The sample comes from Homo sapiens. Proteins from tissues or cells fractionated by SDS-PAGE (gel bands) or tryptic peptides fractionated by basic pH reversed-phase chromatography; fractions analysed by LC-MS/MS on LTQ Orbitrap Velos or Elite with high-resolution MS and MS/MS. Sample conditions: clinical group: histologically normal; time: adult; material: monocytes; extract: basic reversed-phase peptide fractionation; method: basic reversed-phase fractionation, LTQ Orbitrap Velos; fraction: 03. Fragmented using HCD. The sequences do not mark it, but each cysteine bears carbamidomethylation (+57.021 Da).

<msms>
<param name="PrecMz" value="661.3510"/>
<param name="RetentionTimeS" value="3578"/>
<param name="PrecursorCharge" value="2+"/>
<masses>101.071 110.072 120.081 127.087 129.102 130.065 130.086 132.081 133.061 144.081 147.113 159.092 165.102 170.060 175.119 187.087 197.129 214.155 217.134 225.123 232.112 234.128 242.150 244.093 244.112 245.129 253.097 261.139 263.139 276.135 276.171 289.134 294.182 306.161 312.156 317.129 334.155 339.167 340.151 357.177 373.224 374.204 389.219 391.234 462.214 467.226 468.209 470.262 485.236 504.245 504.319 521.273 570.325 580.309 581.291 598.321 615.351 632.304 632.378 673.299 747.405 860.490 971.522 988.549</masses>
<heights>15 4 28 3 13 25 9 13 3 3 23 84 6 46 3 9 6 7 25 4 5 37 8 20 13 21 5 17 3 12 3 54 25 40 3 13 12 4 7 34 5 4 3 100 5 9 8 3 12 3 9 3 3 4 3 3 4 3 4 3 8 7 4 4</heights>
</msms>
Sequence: WFQLDQIPFK
Confidence: 0.99
Mods: none
Molecular formula: C66H92N14O15
Theoretical neutral mass: 1320.6867 Da
Cleavages seen: 8 of 9
Organism: Homo sapiens
Observed mass: 1320.687 Da
Order taken from the database: W1-F2
Peak labels: Q immonium at 101.071, F immonium at 120.081, y(1)-H2O at 129.102, y(1)-NH3 at 130.086, y(1) at 147.113, W immonium at 159.092, int QL-CO at 214.155, int PF-CO at 217.134, int QL at 242.150, int DQ at 244.093, int PF at 245.129, int FQ at 276.135, y(2)-H2O at 276.171, y(2) at 294.182, a(2) at 306.161, b(2) at 334.155, int QLD at 357.177, y(3)-H2O at 373.224, y(6) 2+ at 374.204, int FQL at 389.219, y(3) at 391.234, b(3) at 462.214, int LDQI at 470.262, int QLDQ at 485.236, int FQLD at 504.245, y(4) at 504.319, y(5)-NH3 at 615.351, y(5) at 632.378, b(5)-NH3 at 673.299, y(6) at 747.405, y(7) at 860.490, y(8)-NH3 at 971.522, y(8) at 988.549